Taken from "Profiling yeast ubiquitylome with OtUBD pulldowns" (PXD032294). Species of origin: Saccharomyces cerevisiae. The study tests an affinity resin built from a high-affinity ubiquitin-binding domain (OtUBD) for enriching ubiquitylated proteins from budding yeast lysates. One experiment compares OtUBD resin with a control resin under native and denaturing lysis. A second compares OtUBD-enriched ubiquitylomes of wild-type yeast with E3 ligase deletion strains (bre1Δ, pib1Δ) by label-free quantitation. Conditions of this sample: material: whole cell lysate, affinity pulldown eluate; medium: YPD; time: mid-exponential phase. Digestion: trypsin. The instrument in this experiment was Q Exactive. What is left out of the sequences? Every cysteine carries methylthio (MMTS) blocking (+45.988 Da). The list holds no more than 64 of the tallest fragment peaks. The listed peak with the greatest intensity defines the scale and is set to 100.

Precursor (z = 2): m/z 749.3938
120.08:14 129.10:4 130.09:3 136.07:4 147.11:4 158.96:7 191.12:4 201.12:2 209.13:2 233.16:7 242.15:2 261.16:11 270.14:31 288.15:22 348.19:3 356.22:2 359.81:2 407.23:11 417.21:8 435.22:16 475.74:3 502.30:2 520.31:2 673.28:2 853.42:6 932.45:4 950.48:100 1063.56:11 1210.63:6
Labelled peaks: [(147.11, "y(1) +K"), (950.48, "y(10)"), (475.74, "y(10)²⁺"), (1063.56, "y(11) +L"), (1210.63, "y(12) +F"), (288.15, "b(3) +SSL"), (435.22, "b(4) +F"), (129.10, "y(1)-H2O"), (130.09, "y(1)-NH3"), (270.14, "b(3)-H2O"), (417.21, "b(4)-H2O"), (407.23, "a(4)"), (201.12, "internal SL"), (233.16, "internal LF-CO"), (261.16, "internal LF"), (348.19, "internal SLF"), (120.08, "immonium F")]
Top candidate: SSLFLPSGSSSTSLK - 90%
Modified residues: none; Formula: C65H108N16O24; Monoisotopic mass: 1496.7722 Da; Precursor error: +0.5 ppm; Backbone bonds with an ion: 4 of 14; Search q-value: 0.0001; Source protein: Ubiquitin ligase-binding protein BUL1 (BUL1, P48524); Residues: 886-900; Protein's organism: Saccharomyces cerevisiae; Residues whose order the peaks leave open: S1-L3, P6-L14